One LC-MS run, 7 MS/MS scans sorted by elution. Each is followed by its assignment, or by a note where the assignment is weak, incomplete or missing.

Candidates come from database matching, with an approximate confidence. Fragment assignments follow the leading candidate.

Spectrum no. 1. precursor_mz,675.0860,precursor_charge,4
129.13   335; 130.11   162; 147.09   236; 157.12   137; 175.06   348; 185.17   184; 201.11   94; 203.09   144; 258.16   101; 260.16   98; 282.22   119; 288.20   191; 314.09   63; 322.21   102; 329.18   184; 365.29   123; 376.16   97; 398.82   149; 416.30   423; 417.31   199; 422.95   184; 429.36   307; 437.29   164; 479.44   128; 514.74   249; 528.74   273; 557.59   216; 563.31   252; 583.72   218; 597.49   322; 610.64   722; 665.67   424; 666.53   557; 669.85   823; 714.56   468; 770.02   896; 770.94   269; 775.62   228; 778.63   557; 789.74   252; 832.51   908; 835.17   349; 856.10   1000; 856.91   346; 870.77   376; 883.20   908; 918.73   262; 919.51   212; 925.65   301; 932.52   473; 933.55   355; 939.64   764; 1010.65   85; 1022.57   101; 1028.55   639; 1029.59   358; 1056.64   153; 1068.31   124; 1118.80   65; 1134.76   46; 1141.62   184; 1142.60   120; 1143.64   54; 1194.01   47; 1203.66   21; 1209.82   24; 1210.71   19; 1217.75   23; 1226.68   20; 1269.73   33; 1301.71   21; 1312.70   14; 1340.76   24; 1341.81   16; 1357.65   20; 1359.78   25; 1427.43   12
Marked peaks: {"329.18": "y3 +GPR", "563.31": "y5 +PH", "282.22": "y5++", "1056.64": "y9", "528.74": "y9++", "597.49": "y10++ +H", "714.56": "y12++ +AY", "778.63": "y13++ +Q", "835.17": "y14++ +I", "870.77": "y15++ +A", "789.74": "y20+++", "832.51": "y21+++ +Q", "856.10": "y22+++ +A", "203.09": "b2 +MA", "365.29": "b6++", "422.95": "b7++ +D", "479.44": "b8++ +L", "1028.55": "b9 +A", "514.74": "b9++", "1141.62": "b10 +I", "1269.73": "b11 +Q", "1340.76": "b12 +A", "1010.65": "b17++", "157.12": "y1-H2O", "185.17": "b2-H2O", "314.09": "b3-NH3", "175.06": "y1 or a2", "1029.59": "b9 13C", "1142.60": "b10 13C", "1341.81": "b12 13C"}
Candidate sequences:
  MAQERLDLAIQAYHHQNNPHGPR via the M+1 peak [98%]
Monoisotopic mass: 2695.3150 Da
Explained intensity: 42%
Cleavages seen: 15 of 22
Species: Mus musculus

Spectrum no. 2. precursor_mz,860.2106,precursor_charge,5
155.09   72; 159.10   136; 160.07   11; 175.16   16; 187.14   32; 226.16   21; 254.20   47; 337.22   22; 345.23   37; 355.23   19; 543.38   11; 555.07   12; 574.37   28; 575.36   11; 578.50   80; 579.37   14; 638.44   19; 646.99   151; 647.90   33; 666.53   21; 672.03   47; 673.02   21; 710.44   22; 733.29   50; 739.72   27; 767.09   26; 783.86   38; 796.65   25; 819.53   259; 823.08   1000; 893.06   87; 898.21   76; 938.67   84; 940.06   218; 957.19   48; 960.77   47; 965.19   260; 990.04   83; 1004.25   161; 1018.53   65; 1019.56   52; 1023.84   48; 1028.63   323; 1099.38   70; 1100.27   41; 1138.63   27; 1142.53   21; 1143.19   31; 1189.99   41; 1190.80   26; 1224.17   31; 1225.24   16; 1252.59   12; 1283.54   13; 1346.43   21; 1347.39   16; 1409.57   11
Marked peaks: {"175.16": "y1 +R", "345.23": "y3 +VA", "574.37": "y5 +ND", "1018.53": "y9", "578.50": "y10++ +H", "646.99": "y11++ +H", "796.65": "y14++ +LAD", "938.67": "y17++ +NGL", "1224.17": "y22++", "1346.43": "y24++ +PF", "187.14": "b2 +SV", "940.06": "b27+++", "1138.63": "y10-NH3", "159.10": "a2", "575.36": "y5 13C", "1019.56": "y9 13C"}
Candidate sequences:
  SVPGVTSTPHSKDHSSPFYSPSHNGLLADHHESLDNDVAR via the M+2 peak [80%]
  SVPGVTSTPHSKDHSSPFYSPSHN(deam)GLLADHHESLDNDVAR via the M+1 peak [5%]
The extra dalton could be deamidation or an isotope peak.
Species: Mus musculus

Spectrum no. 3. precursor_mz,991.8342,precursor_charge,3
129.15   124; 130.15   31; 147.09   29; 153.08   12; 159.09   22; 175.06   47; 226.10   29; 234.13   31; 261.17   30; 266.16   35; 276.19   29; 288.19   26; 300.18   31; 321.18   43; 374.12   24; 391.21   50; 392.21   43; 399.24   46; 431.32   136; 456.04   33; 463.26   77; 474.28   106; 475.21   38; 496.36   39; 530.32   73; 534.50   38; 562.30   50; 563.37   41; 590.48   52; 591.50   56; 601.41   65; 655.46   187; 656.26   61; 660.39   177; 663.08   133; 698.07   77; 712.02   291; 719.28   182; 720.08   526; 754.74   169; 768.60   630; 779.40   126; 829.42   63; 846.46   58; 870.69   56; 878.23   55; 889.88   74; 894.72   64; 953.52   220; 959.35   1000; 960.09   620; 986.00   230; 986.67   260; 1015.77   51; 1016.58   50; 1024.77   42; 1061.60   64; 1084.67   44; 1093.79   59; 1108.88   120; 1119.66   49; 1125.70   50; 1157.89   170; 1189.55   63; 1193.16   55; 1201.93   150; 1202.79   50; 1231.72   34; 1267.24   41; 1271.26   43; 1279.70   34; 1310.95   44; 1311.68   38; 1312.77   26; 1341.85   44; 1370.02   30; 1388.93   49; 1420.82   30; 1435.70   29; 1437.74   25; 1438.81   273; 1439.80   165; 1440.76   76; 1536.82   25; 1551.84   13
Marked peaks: {"147.09": "y1 +K", "234.13": "y2 +S", "321.18": "y3 +S", "660.39": "y6 +PEL", "463.26": "y8++ +HK", "1125.70": "y10 +TV", "1438.81": "y13 +PSE", "720.08": "y13++", "1551.84": "y14 +L", "1201.93": "y21++", "276.19": "b2 +KF", "655.46": "b10++", "712.02": "b11++ +L", "768.60": "b12++ +L", "1093.79": "b18++", "1157.89": "b19++ +K", "129.15": "y1-H2O", "474.28": "b4-H3PO4", "779.40": "b6-H2O", "846.46": "b7-H3PO4", "1437.74": "b12-H3PO4", "719.28": "b12-H3PO4++", "1108.88": "b19-H3PO4++", "663.08": "b11-H3PO4++ or y12-NH3++", "959.35": "prec-H3PO4+++", "986.00": "prec-H2O+++", "475.21": "b4-H3PO4 13C", "1439.80": "y13 13C"}
Candidate sequences:
  KFES(ph)PKFNHNLLPSETVHKPELSSK [85%]
Monoisotopic mass: 2972.4797 Da
Explained intensity: 57%
Cleavages seen: 12 of 24
Species: Mus musculus

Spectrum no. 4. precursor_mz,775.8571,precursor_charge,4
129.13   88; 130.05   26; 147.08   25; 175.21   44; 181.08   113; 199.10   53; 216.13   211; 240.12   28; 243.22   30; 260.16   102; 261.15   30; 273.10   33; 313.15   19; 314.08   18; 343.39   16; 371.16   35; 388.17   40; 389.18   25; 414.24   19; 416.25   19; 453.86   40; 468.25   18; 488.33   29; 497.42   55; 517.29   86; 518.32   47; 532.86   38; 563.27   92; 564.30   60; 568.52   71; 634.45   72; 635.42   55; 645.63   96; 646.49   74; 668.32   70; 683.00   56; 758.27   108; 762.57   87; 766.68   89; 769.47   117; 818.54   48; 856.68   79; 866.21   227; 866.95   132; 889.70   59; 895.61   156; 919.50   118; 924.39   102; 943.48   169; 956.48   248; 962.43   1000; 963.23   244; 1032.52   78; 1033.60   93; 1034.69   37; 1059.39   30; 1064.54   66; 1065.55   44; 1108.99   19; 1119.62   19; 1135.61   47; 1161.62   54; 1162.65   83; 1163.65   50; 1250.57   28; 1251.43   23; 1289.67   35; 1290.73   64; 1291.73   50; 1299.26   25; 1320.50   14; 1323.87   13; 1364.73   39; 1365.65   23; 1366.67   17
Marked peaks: {"668.32": "y6", "769.47": "y7 +T", "453.86": "y8++ +H", "497.42": "y9++ +S", "1064.54": "y10 +A", "532.86": "y10++", "1135.61": "y11 +A", "1250.57": "y12 +D", "1364.73": "y13 +N", "683.00": "y13++", "856.68": "y16++ +FSI", "866.21": "y24+++", "924.39": "y26+++ +SS", "943.48": "y27+++ +G", "962.43": "y28+++ +G", "216.13": "b2 +SQ", "273.10": "b3 +G", "563.27": "y5-H2O", "199.10": "b2-NH3", "1065.55": "y10 13C", "1251.43": "y12 13C", "1365.65": "y13 13C"}
Candidate sequences:
  SQGGSSPLSRENSTFSINDAASHTSTMSSR via the M+1 peak [90%]
Monoisotopic mass: 3098.3959 Da
Explained intensity: 45%
Cleavages seen: 13 of 29
Species: Mus musculus

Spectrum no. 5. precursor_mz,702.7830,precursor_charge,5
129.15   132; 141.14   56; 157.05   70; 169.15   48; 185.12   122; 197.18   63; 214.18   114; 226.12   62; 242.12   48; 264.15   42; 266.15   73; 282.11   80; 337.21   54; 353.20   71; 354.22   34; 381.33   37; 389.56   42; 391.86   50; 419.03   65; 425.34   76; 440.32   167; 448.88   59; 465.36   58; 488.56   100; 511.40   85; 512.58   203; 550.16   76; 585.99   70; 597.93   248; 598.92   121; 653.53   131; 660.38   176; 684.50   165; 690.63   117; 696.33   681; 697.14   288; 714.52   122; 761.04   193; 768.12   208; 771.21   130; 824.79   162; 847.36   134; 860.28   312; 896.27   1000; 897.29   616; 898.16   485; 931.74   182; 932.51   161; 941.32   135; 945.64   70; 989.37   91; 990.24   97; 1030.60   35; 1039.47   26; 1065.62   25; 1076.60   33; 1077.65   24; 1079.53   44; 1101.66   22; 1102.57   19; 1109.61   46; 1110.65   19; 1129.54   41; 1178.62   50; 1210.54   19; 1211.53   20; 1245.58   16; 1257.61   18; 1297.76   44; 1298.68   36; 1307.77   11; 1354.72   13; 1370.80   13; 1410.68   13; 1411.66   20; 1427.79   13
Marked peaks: {"653.53": "y5", "448.88": "y8++ +GSV", "1297.76": "y12", "896.27": "y17++", "597.93": "y17+++", "931.74": "y18++ +A", "714.52": "b7", "1030.60": "b10 +STK", "768.12": "b16++", "824.79": "b17++ +L", "860.28": "b18++ +A", "129.15": "y1-H2O", "696.33": "b7-H2O", "697.14": "b7-H2O 13C", "1298.68": "y12 13C"}
Candidate sequences:
  LPHSAHASTKPPAAPALAPPSVLSTNVGSVYNTKK via the M+1 peak [85%]
Monoisotopic mass: 3507.8838 Da
Explained intensity: 41%
Cleavages seen: 8 of 34
Species: Mus musculus

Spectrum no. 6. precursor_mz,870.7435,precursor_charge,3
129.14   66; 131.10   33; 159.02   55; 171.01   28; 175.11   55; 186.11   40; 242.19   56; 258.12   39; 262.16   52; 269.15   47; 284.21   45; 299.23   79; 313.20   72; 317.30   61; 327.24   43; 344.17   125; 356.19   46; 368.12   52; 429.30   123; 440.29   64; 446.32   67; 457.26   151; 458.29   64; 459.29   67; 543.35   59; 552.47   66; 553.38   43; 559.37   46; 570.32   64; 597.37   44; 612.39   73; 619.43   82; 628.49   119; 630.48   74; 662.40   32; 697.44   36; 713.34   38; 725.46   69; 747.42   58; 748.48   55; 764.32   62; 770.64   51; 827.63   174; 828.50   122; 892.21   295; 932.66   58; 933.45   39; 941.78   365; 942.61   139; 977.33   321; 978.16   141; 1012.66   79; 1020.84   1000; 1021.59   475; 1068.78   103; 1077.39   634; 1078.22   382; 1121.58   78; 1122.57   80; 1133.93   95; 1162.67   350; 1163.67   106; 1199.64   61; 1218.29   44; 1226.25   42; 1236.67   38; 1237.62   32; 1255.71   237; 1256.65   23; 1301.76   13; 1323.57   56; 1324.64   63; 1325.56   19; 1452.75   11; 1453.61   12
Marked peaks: {"175.11": "y1 +R", "262.16": "y2 +S", "619.43": "y5 +EEV", "747.42": "y6 +K", "1121.58": "y10", "1236.67": "y11 +D", "1323.57": "y12 +S", "662.40": "y12++", "1452.75": "y13 +E", "892.21": "y16++ +EN(deam)S", "941.78": "y17++ +V", "628.49": "y17+++", "977.33": "y18++ +A", "1020.84": "y19++ +S", "1077.39": "y20++ +I", "1133.93": "y21++ +L", "1162.67": "y22++ +G", "159.02": "b2 +AS", "344.17": "b4 +QG", "457.26": "b5 +L", "570.32": "b6 +I", "1068.78": "y20-H2O++", "269.15": "b3-H2O", "327.24": "b4-NH3", "440.29": "b5-NH3", "131.10": "a2", "429.30": "a5", "827.63": "b9 or y15++", "458.29": "b5 13C", "1237.62": "y11 13C", "1453.61": "y13 13C"}
Candidate sequences:
  ASQGLISAVEN(deam)SESDSSEAKEEVSR [60%]

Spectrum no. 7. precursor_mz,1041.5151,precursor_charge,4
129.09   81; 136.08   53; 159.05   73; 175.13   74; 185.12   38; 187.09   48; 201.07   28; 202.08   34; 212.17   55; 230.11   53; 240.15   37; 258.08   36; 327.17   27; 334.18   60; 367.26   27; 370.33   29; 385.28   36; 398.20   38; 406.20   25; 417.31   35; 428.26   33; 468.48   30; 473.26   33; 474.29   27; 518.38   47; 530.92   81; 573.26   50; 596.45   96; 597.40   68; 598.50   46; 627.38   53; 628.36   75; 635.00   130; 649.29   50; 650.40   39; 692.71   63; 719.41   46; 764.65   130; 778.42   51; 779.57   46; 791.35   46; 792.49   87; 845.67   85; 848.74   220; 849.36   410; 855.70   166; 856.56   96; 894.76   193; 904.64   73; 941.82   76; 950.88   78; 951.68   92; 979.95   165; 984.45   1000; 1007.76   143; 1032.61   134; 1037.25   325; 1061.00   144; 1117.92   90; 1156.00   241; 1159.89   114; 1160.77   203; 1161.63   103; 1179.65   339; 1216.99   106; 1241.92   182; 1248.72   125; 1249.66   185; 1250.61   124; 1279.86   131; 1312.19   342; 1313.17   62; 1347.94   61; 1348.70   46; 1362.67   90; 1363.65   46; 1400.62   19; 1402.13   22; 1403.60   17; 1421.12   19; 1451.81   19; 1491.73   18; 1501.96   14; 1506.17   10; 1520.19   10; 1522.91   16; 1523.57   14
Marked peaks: {"175.13": "y1 +R", "428.26": "y3 +RP", "530.92": "y9++", "635.00": "y11++ +AH", "764.65": "y14++ +GSD", "894.76": "y16++ +FL", "1007.76": "y18++ +LI", "1159.89": "y21++ +SCD", "1216.99": "y22++ +L", "1347.94": "y24++ +DF", "984.45": "y26+++ +EK", "1117.92": "y30+++", "1156.00": "y31+++ +N", "230.11": "b2 +ND", "327.17": "b3 +P", "627.38": "b5 +NW", "849.36": "y7-NH3", "202.08": "a2", "792.49": "b14++ or b21+++", "159.05": "W immonium"}
Candidate sequences:
  NDPNWANSPSKEKDFLSCDLIFLGSDAHPPLLPDRPR via the M+1 peak [55%]
  NDPNWAN(deam)SPSKEKDFLSCDLIFLGSDAHPPLLPDRPR [25%]
  NDPN(deam)WANSPSKEKDFLSCDLIFLGSDAHPPLLPDRPR [20%]
The extra dalton could be deamidation or an isotope peak.
Species: Mus musculus

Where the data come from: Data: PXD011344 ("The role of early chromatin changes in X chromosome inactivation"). Source species: Mus musculus. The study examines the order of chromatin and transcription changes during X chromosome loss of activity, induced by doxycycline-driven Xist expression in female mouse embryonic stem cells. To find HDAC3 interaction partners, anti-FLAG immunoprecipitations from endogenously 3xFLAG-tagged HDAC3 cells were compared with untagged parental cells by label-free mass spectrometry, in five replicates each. Conditions of this sample: strain: TX1072 female embryonic stem cell line or derived clone; material: embryonic stem cell nuclear extract; extract: anti-FLAG immunoprecipitation, on-bead digest. Cleavage enzyme: trypsin. Instrument: Orbitrap Fusion (fragmentation by HCD). Expect fragment mass errors of up to 0.5 m/z.